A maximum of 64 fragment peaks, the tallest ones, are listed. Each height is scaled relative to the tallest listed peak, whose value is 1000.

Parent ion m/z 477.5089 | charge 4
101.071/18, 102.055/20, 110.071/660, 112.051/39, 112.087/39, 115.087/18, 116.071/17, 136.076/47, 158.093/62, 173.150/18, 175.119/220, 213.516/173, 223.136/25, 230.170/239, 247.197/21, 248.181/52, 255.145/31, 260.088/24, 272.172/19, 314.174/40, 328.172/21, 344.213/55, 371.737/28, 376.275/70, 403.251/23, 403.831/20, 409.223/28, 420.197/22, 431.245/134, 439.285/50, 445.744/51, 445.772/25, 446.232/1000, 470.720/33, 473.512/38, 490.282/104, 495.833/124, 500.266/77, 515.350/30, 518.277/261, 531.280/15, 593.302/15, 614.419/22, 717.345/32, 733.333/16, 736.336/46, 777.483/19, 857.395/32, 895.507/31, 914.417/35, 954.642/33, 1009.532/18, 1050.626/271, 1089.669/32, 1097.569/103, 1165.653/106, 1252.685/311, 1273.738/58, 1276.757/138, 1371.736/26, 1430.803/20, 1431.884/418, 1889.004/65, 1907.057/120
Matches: {"[TMT6plex]-NSSHSDGAQYVK[TMT6plex]R": "99%"}
Molecular formula: C75[13C]8H133N23[15N]2O26
Protein match: DDB1- and CUL4-associated factor 8 (DCAF8, Q5TAQ9)
Species: Homo sapiens
Neutral mass: 1906.006 Da
Termini: one end was not made by the enzyme
Identified fragments: 101.071 imm. Q, 110.071 imm. H, 112.087 imm. R-NH3, 136.076 imm. Y, 158.093 y1-NH3, 175.119 y1, 230.170 whole tag, 260.088 int. SDG, 328.172 b4^2+, 344.213 b1, 403.251 a2, 420.197 b6-H2O^2+, 431.245 b2, 490.282 a3, 500.266 b3-H2O, 515.350 y2-NH3, 518.277 b3, 614.419 y3-NH3, 777.483 y4-NH3, 857.395 b6, 914.417 b7, 1050.626 y7, 1165.653 y8, 1252.685 y9, 1371.736 y10-H2O

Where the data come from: The sample was sourced from Homo sapiens. Protease for the digest: trypsin. Instrument = Q Exactive HF-X. Processing: isotope clusters collapsed and converted to charge 1; other peaks left as measured.